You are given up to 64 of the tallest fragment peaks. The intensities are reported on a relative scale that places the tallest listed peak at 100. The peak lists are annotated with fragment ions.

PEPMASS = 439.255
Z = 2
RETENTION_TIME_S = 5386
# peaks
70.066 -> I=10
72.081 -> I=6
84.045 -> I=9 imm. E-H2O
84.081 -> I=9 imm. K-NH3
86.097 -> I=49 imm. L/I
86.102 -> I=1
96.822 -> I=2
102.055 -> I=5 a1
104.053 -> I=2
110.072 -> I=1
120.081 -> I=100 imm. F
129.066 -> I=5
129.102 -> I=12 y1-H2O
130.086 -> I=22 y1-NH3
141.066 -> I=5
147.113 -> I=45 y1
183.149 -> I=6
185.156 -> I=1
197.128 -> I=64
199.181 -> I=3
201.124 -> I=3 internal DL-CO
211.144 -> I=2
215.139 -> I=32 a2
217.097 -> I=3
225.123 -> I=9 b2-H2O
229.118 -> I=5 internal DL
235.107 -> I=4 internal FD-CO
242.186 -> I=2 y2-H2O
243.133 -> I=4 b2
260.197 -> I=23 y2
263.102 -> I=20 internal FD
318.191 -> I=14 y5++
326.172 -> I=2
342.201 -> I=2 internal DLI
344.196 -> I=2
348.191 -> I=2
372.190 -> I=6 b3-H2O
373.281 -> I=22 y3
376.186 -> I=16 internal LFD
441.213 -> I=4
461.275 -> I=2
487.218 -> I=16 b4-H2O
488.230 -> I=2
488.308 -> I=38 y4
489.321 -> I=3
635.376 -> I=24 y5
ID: ELFDLIK 99%
Theoretical neutral mass: 876.4957 Da | Bonds covered: 5 of 6 | Protein: Imidazole glycerol phosphate synthase subunit HisH (hisH, P58237) | Residues: 61-67 | Species: Escherichia coli | Order not fixed by the main ion series: E1-L2

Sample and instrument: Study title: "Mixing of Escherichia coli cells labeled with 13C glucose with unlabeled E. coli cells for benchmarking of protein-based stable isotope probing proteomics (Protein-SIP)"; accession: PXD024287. Sample species: Escherichia coli. Conditions of this sample: strain: K-12; material: cell pellet; medium: M9 minimal medium with glucose. Protease: trypsin. The mass spectrometer used was Q Exactive Plus, with HCD as the fragmentation method.